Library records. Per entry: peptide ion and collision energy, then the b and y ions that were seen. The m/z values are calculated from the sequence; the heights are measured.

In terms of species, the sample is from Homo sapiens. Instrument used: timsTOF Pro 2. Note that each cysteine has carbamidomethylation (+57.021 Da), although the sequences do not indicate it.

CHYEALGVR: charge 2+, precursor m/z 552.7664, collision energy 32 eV
• 298.097/194 <b2>
• 331.209/187 <y3>
• 444.293/255 <y4>
• 461.160/117 <b3>
• 515.330/371 <y5>
• 590.203/115 <b4>
• 644.373/439 <y6>
• 661.240/177 <b5>
• 807.436/999 <y7>
• 944.495/51 <y8>

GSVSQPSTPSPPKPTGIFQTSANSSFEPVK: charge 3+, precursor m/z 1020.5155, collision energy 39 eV
• 331.161/999 <b4>
• 459.220/936 <b5>
• 706.377/779 <y6>
• 744.352/511 <b8>
• 841.405/991 <b9>
• 907.452/708 <y8>
• 928.437/433 <b10>
• 1041.529/165 <b21 2+>
• 1158.597/747 <y22 2+>
• 1301.163/771 <y25 2+>

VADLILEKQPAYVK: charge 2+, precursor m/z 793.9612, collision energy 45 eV
• 286.140/593 <b3>
• 399.224/703 <b4>
• 625.392/999 <b6>
• 705.393/351 <y6>
• 962.531/455 <y8>
• 1075.615/331 <y9>
• 1188.699/820 <y10>
• 1440.810/627 <b13>

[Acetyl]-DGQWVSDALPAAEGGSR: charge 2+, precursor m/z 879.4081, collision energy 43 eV
• 376.194/464 <y4>
• 744.363/999 <y8>
• 857.448/459 <y9>
• 928.485/356 <y10>
• 1043.512/567 <y11>
• 1130.544/502 <y12>
• 1229.612/308 <y13>
• 1415.691/265 <y14>

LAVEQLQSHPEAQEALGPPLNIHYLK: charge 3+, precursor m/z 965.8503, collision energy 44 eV
• 284.197/804 <b3>
• 423.260/999 <y3>
• 499.295/863 <y8 2+>
• 541.298/828 <b5>
• 547.821/946 <y9 2+>
• 576.332/721 <y10 2+>
• 632.874/627 <y11 2+>
• 654.382/893 <b6>
• 673.403/485 <y5>
• 780.886/656 <b14 2+>
• 782.441/561 <b7>
• 787.446/426 <y6>
• 816.405/550 <b15 2+>
• 872.947/414 <b16 2+>
• 900.530/768 <y7>
• 901.458/556 <b17 2+>
• 949.984/337 <b18 2+>
• 997.583/408 <y8>
• 998.510/721 <b19 2+>
• 1006.532/449 <b9>
• 1057.555/680 <y19 2+>
• 1094.636/408 <y9>
• 1151.657/544 <y10>
• 1242.156/668 <y22 2+>
• 1264.741/384 <y11>
• 1306.677/627 <y23 2+>
• 1335.778/526 <y12>
• 1631.802/142 <b15>

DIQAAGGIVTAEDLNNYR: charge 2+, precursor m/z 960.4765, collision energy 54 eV
• 357.177/519 <b3>
• 428.214/849 <b4>
• 499.251/339 <b5>
• 556.273/506 <b6>
• 613.294/999 <b7>
• 679.352/480 <y5>
• 726.378/317 <b8>
• 794.379/197 <y6>
• 923.422/446 <y7>
• 926.494/171 <b10>
• 994.459/420 <y8>
• 1095.506/300 <y9>
• 1126.574/364 <b12>
• 1194.575/266 <y10>
• 1307.659/291 <y11>
• 1364.680/356 <y12>
• 1421.702/223 <y13>
• 1492.739/99 <y14>

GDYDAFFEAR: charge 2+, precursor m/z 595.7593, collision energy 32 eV
• 375.199/593 <y3>
• 522.183/695 <b5>
• 522.267/702 <y4>
• 669.336/687 <y5>
• 740.373/874 <y6>
• 855.400/453 <y7>
• 1018.463/999 <y8>

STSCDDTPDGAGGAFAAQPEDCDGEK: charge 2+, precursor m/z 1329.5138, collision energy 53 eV
• 666.204/635 <b6>
• 767.251/991 <b7>
• 949.357/76 <y8>
• 1077.415/999 <y9>
• 1292.470/855 <b14>
• 1510.575/372 <b16>
• 1551.638/779 <y15>

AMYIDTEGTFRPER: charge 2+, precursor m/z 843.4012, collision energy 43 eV
• 366.148/719 <b3>
• 401.214/999 <y3>
• 695.307/561 <b6>
• 704.384/627 <y5>
• 824.349/239 <b7>
• 862.453/396 <y7>
• 1320.654/611 <y11>

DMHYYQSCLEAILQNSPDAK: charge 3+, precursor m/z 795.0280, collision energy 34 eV
• 430.230/633 <y4>
• 436.727/404 <y8 2+>
• 493.269/666 <y9 2+>
• 517.262/657 <y5>
• 543.194/809 <b8 2+>
• 547.197/390 <b4>
• 599.736/719 <b9 2+>
• 631.305/557 <y6>
• 664.258/385 <b10 2+>
• 699.776/43 <b11 2+>
• 756.318/409 <b12 2+>
• 759.363/438 <y7>
• 838.319/238 <b6>
• 872.447/357 <y8>
• 925.351/109 <b7>
• 985.531/999 <y9>
• 1056.568/309 <y10>
• 1085.381/224 <b8>
• 1185.611/442 <y11>
• 1398.545/138 <b11>

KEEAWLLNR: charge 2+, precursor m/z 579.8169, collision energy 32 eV
• 458.225/999 <b4>
• 515.330/747 <y4>
• 644.304/797 <b5>
• 701.409/964 <y5>
• 772.446/615 <y6>
• 901.489/908 <y7>
• 984.515/419 <b8>
• 1030.532/803 <y8>